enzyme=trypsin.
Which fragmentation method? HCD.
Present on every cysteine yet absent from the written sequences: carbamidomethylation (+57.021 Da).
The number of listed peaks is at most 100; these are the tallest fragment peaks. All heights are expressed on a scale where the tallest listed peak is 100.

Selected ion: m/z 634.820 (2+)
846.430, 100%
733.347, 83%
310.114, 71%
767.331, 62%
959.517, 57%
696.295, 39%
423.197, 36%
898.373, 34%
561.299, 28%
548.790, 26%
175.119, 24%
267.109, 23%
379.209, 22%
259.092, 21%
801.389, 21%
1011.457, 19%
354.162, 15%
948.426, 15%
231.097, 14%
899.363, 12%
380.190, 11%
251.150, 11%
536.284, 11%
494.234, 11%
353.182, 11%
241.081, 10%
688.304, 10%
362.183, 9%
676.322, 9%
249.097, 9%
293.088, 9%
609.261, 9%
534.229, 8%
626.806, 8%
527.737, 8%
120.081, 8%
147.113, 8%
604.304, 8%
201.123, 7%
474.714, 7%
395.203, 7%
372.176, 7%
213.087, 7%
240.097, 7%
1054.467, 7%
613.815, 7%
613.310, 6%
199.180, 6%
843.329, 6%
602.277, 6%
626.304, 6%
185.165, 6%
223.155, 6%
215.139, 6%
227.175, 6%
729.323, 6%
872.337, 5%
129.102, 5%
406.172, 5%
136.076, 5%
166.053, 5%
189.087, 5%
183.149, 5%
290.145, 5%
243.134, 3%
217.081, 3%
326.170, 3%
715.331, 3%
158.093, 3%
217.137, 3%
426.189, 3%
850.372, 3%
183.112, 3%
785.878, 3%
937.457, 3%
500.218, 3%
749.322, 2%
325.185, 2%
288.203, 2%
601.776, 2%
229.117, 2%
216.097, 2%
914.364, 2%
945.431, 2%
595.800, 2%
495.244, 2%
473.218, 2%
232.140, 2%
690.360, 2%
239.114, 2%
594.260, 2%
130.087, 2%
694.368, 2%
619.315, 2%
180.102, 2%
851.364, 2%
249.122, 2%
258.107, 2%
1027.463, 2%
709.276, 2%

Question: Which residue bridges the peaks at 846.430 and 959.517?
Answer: The separation is 113.087, consistent with leucine or isoleucine (L/I) at residue mass 113.084.

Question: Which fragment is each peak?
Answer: 175.12 y1; 290.15 y2; 561.30 y5; 676.32 y6; 733.35 y7; 846.43 y8; 959.52 y9; 548.79 y10(2+); 310.11 b2; 423.20 b3; 536.28 b4; 158.09 y1-NH3; 715.33 y7-H2O; 395.20 a3; 626.30 parent-NH3(2+); 199.18 internal LL-CO; 201.12 internal ID-CO; 223.16 internal HL-CO; 227.18 internal LL; 229.12 internal ID; 251.15 internal HL; 626.81 parent-NH3(2+) iso1

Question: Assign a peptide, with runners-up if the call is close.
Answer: [Carbamyl]-EHLLGDSAIDR, 90%

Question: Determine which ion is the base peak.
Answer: m/z 846.430 is identified as y8, representing the last 8 residues (LGDSAIDR), charge 1+.

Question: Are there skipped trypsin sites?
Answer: Missed cleavages: none.

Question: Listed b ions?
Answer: b2, b3 and b4.

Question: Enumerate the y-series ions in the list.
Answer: y1, y2, y5, y6, y7, y8, y9 and y10.